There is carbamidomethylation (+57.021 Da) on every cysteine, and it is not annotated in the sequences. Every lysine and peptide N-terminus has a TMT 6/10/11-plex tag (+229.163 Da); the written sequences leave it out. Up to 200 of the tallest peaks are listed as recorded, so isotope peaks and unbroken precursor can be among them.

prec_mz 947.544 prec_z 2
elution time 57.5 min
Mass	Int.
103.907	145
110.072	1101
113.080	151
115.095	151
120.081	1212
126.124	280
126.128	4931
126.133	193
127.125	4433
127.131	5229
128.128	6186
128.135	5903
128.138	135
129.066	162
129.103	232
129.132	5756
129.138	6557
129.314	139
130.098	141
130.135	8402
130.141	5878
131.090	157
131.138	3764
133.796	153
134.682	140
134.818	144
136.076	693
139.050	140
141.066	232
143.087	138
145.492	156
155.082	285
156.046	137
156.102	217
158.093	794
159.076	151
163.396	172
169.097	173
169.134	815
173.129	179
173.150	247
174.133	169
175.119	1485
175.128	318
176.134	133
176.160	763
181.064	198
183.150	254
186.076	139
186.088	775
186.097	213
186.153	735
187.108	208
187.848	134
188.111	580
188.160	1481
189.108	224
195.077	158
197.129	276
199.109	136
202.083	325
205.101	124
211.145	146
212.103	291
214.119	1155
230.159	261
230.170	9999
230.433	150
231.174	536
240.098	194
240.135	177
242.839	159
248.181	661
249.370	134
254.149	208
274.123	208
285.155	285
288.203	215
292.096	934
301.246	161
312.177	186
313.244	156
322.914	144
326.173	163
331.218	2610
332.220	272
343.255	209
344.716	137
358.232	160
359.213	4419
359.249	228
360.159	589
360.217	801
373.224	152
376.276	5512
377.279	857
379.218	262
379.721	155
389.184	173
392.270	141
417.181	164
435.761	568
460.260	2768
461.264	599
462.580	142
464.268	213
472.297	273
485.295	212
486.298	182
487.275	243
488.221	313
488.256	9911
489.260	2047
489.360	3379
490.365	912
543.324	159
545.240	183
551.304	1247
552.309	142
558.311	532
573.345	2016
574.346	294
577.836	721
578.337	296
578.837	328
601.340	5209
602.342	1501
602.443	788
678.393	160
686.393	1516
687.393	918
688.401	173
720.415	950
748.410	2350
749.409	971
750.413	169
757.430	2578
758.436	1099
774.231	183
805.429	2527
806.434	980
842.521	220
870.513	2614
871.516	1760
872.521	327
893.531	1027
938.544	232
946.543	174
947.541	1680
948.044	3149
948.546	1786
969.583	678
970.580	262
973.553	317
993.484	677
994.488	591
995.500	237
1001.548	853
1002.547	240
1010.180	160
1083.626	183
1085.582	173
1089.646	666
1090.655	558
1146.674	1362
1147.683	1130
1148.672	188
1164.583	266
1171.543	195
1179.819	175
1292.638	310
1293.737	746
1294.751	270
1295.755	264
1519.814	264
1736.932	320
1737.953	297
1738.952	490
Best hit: EEIFGPVM(+31.99)QILK, 90%
Elemental formula: C81[13C]8H146N16[15N]2O24S; Calculated monoisotopic mass: 1893.0687 Da; Intensity explained: 76%; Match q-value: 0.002; Source protein: Aldehyde dehydrogenase, mitochondrial (Aldh2, P47738); Protein's organism: Mus musculus; Residues the ladder does not order: P6-V7
Fragment assignments: immonium F = 120.081, reporter = 126.124, reporter = 126.128, reporter = 126.133, reporter = 127.125, reporter = 127.131, reporter = 128.128, reporter = 128.135, reporter = 128.138, reporter = 129.132, reporter = 129.138, reporter = 130.135, reporter = 130.141, reporter = 131.138, internal GP = 155.082, internal PV-CO = 169.134, internal PV = 197.129, cleaved tag = 230.170, cleaved tag+i = 231.174, internal GPV = 254.149, internal M(+31.99)Q = 292.096, a1 = 331.218, a1+i = 332.220, b1 = 359.213, y1-NH3 = 359.249, internal PVM(+31.99) = 360.159, b1+i = 360.217, y1 = 376.276, y1+i = 377.279, internal GPVM(+31.99) = 417.181, a2 = 460.260, a2+i = 461.264, b2 = 488.256, b2+i = 489.260, y2 = 489.360, y2+i = 490.365, a3 = 573.345, a3+i = 574.346, b3 = 601.340, b3+i = 602.342, y3 = 602.443, a4 = 720.415, b4 = 748.410, b4+i = 749.409, b4+2i = 750.413, b5 = 805.429, b5+i = 806.434, y5 = 893.531, precursor-H2O²⁺ = 938.544, precursor²⁺ = 947.541, precursor²⁺+i = 948.044, precursor²⁺+2i = 948.546, a7 = 973.553, b7 = 1001.548, b7+i = 1002.547, y7 = 1089.646, y7+i = 1090.655, y8 = 1146.674, y8+i = 1147.683, b8 = 1164.583, b9 = 1292.638, y9 = 1293.737, y9+i = 1294.751, y9+2i = 1295.755

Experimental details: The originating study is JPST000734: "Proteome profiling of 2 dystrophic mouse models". The sample under study is from Mus musculus. Protease: trypsin. Acquisition details: instrument Q Exactive, fragmentation HCD.